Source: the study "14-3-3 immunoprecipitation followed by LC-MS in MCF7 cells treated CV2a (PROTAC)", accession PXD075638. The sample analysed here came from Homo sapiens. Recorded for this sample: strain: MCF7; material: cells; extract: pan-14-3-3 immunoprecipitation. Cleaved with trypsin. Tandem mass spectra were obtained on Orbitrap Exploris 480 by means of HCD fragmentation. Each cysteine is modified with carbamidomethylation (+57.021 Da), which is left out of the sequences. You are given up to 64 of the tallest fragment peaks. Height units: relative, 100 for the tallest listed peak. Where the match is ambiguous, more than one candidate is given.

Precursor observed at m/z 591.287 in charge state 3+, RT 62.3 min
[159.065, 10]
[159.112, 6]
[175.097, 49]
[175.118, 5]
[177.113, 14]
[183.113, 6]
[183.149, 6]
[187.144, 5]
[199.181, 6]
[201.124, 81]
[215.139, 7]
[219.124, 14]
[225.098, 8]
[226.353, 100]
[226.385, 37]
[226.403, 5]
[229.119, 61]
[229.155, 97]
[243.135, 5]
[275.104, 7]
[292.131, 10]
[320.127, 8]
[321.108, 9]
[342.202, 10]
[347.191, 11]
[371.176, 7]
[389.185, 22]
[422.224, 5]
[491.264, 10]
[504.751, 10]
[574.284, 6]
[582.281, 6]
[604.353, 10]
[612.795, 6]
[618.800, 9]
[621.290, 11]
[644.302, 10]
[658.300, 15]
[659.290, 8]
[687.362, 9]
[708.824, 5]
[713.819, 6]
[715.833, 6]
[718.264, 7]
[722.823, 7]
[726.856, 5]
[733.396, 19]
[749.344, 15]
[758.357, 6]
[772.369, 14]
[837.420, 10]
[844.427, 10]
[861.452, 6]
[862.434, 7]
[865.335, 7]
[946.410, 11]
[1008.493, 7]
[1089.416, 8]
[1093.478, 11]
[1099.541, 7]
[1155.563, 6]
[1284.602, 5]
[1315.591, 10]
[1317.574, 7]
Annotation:
a2 201.124
b2 229.119
y2 229.155
int FGS 292.131
b3 342.202
y3-H2O 371.176
y3 389.185
b11^2 618.800
y11^2 659.290
y12^2 715.833
y13^2 772.369
y8 946.410
y9 1093.478
b10 1099.541
y11 1317.574
First choice: VELLSHFGSEHFCPL (confidence 0.99)
PTMs: only the fixed ones
Chemical formula: C81H118N20O23S
Calculated mass: 1770.8399 Da
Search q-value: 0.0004
Protein match: SUN domain-containing ossification factor (SUCO, Q9UBS9)
Protein positions: 429-443
Observed mass: 1770.839 Da
Order not fixed by the main ion series: V1-E2, S5-H6, G8-E10, P14-L15